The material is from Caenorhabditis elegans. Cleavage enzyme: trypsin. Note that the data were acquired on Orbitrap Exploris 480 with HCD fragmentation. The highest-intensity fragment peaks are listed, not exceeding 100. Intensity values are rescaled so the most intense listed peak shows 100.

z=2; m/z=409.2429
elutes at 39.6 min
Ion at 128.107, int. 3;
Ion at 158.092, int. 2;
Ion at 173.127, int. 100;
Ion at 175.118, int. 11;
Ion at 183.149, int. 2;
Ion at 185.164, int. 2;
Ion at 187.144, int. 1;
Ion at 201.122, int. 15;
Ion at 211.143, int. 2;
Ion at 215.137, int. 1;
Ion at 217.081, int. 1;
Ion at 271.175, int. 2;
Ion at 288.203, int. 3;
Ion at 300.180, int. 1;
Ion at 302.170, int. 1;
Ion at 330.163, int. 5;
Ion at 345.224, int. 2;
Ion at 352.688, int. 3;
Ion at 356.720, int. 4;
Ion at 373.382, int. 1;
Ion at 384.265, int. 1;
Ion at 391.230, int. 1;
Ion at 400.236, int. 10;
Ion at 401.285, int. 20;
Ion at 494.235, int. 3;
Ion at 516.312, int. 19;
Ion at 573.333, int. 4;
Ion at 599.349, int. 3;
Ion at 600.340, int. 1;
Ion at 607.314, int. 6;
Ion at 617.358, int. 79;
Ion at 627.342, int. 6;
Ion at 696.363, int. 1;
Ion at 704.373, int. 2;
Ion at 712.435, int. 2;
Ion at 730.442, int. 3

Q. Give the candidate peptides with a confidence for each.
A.
  SLTDLIR [0.98]

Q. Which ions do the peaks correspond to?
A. 158.092 -> y1-17, 173.127 -> a2, 175.118 -> y1, 187.144 -> internal LT-28, 201.122 -> b2, 215.137 -> internal LT, 217.081 -> internal TD, 271.175 -> y2-17, 288.203 -> y2, 300.180 -> y5-18(2+), 302.170 -> b3, 330.163 -> internal LTD, 356.720 -> y6-18(2+), 400.236 -> prec-18(2+), 401.285 -> y3, 516.312 -> y4, 599.349 -> y5-18, 617.358 -> y5, 712.435 -> y6-18, 730.442 -> y6